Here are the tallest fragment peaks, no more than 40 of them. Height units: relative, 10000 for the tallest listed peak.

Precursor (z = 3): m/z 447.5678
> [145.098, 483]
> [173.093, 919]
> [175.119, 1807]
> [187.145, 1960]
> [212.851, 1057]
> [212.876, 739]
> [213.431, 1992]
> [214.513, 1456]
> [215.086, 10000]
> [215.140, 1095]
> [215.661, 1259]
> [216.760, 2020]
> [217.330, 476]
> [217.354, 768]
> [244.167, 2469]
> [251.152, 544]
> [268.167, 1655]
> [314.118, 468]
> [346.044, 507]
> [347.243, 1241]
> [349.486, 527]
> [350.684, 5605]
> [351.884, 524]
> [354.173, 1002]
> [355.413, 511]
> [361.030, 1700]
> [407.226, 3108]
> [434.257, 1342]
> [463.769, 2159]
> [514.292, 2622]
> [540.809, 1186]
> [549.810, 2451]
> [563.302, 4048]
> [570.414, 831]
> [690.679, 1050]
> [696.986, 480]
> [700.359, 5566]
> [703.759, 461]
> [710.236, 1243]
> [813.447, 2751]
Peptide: C[Pyro-carbamidomethyl]VATLLHEMKR
ID confidence: 75%
Could also be: something unlisted (confidence 25%)
Matched peaks: internal AT-CO at 145.10; internal AT at 173.09; y1 at 175.12; internal TL-CO at 187.15; a2 at 215.09; internal TL at 215.14; internal LH at 251.15; b3 at 314.12; y5++ at 350.68; y6++ at 407.23; y3 at 434.26; y7++ at 463.77; y8++ at 514.29; y9-H2O++ at 540.81; y9++ at 549.81; y4 at 563.30; y5 at 700.36; y6 at 813.45

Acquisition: The sample was taken from Arabidopsis thaliana. Sample details: strain: Col-0; genotype: wild type; material: seedlings (cotyledons); treatment: lincomycin; time: 6 days after sowing; extract: soluble protein fraction. Protein cleavage by trypsin. Source instrument: Q Exactive.